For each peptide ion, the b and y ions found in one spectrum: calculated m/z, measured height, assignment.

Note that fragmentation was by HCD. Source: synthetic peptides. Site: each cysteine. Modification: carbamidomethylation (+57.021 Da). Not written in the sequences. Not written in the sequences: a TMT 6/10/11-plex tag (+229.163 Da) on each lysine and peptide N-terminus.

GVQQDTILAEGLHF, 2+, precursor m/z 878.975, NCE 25
287.19  20 = b1
303.15  1000 = y2
386.26  60 = b2
416.23  50 = y3
473.25  230 = y4
514.32  50 = b3
602.29  80 = y5
642.38  50 = b4
673.33  100 = y6
757.40  140 = b5
786.41  40 = y7
796.44  120 = b13++
858.45  100 = b6
971.54  80 = b7
1084.62  100 = b8
1155.66  50 = b9
1284.70  50 = b10
1341.72  50 = b11
1454.81  80 = b12

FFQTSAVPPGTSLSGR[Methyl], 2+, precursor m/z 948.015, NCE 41
189.13  340 = y1
246.16  70 = y2
333.19  70 = y3
377.24  1000 = b1
394.72  40 = y8++
443.24  30 = y9++
446.27  60 = y4
524.31  540 = b2
533.30  70 = y5
634.35  40 = y6
652.37  470 = b3
691.37  90 = y7
753.41  300 = b4
788.43  150 = y8
840.45  560 = b5
885.48  650 = y9
911.48  530 = b6
984.55  90 = y10
1010.55  220 = b7
1055.58  60 = y11
1142.62  100 = y12
1243.66  110 = y13
1371.72  50 = y14
1518.79  70 = y15

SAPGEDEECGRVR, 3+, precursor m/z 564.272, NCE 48
175.12  470 = y1
274.19  180 = y2
317.20  540 = b1
324.17  190 = y5++
388.24  1000 = b2
388.70  110 = y6++
453.22  210 = y7++
485.29  50 = b3
487.31  20 = y4
510.73  60 = y8++
542.31  390 = b4
647.34  50 = y5
652.29  160 = y11++
671.36  130 = b5
687.81  40 = y12++
786.38  220 = b6
915.43  30 = b7
1206.52  20 = y10

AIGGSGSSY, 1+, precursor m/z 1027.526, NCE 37
182.08  20 = y1
269.11  30 = y2
301.21  1000 = b1
414.29  390 = b2
471.31  230 = b3
528.33  200 = b4
615.37  150 = b5
672.39  120 = b6
727.33  10 = y8
759.42  110 = b7
846.45  50 = b8

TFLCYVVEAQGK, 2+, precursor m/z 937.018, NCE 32
331.22  700 = b1
376.28  330 = y1
433.30  880 = y2
478.29  800 = b2
480.29  10 = y7++
561.36  580 = y3
591.37  810 = b3
632.39  970 = y4
751.40  620 = b4
761.44  850 = y5
860.50  1000 = y6
914.46  740 = b5
959.57  560 = y7
1013.53  870 = b6
1112.60  550 = b7
1122.64  430 = y8
1241.64  460 = b8
1282.67  560 = y9
1312.68  240 = b9
1395.75  260 = y10
1440.74  160 = b10
1497.76  50 = b11
1542.82  230 = y11

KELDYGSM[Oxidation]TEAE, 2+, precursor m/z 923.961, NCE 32
148.06  132 = y1
219.10  191 = y2
449.19  59 = y4
582.84  294 = b6++
587.43  162 = b1
626.35  794 = b7++
699.87  544 = b8++
716.47  147 = b2
750.39  485 = b9++
814.92  1000 = b10++
829.55  118 = b3
850.43  368 = b11++
944.58  647 = b4
1107.65  162 = b5
1164.67  191 = b6
1251.70  191 = b7
1398.73  44 = b8

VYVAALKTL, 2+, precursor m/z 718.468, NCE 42
329.24  1000 = b1
492.30  690 = b2
590.41  260 = y3
591.37  410 = b3
602.40  100 = b7++
652.92  30 = b8++
662.41  420 = b4
703.49  150 = y4
733.44  390 = b5
774.53  130 = y5
845.57  190 = y6
846.53  150 = b6
944.63  70 = y7
1107.70  130 = y8

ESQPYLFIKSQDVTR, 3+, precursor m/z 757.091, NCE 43
175.12  540 = y1
276.17  110 = y2
359.21  500 = b1
375.24  680 = y3
446.24  430 = b2
490.26  60 = y4
531.81  30 = y7++
574.30  1000 = b3
588.35  30 = y8++
618.32  40 = y5
661.89  40 = y9++
671.36  70 = b4
705.35  140 = y6
718.43  30 = y10++
782.96  10 = b9++
799.96  10 = y11++
834.42  220 = b5
848.49  70 = y12++
947.50  130 = b6
948.02  50 = b12++
1048.08  20 = b14++
1062.61  70 = y7
1094.57  60 = b7
1175.69  40 = y8
1207.66  30 = b8
1322.76  60 = y9
1435.85  20 = y10
1695.96  20 = y12

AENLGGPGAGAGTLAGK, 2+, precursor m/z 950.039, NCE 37
301.21  410 = b1
376.28  680 = y1
430.25  530 = b2
433.30  630 = y2
504.33  570 = y3
544.29  1000 = b3
617.42  260 = y4
657.38  490 = b4
678.40  60 = y14++
714.40  530 = b5
718.47  130 = y5
771.42  570 = b6
868.47  60 = b7
903.55  440 = y8
925.49  240 = b8
974.58  160 = y9
996.53  230 = b9
1031.60  120 = y10
1053.55  180 = b10
1124.59  130 = b11
1128.66  330 = y11
1181.61  70 = b12
1185.68  200 = y12
1242.70  290 = y13
1282.66  90 = b13
1355.78  100 = y14
1395.74  70 = b14
1523.80  40 = b16
1598.87  30 = y16

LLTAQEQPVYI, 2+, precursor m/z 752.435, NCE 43
132.10  20 = y1
295.17  440 = y2
343.25  610 = b1
456.34  660 = b2
491.29  40 = y4
557.39  960 = b3
628.42  1000 = b4
756.48  960 = b5
885.52  760 = b6
1013.58  470 = b7

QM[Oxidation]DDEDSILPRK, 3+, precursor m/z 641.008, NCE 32
358.23  100 = b1
376.28  50 = y1
471.82  1000 = y6++
529.33  100 = y7++
593.85  200 = y8++
651.37  200 = y9++
708.88  50 = y10++
735.32  50 = b4
782.40  50 = y11++
979.39  150 = b6

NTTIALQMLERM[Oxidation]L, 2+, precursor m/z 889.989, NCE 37
279.14  59 = y2
344.21  647 = b1
435.24  59 = y3
445.26  353 = b2
546.31  588 = b3
659.39  647 = b4
730.43  1000 = b5
750.92  588 = b11++
824.44  59 = b12++
843.51  529 = b6
971.57  471 = b7
1102.61  294 = b8
1215.70  118 = b9
1344.74  118 = b10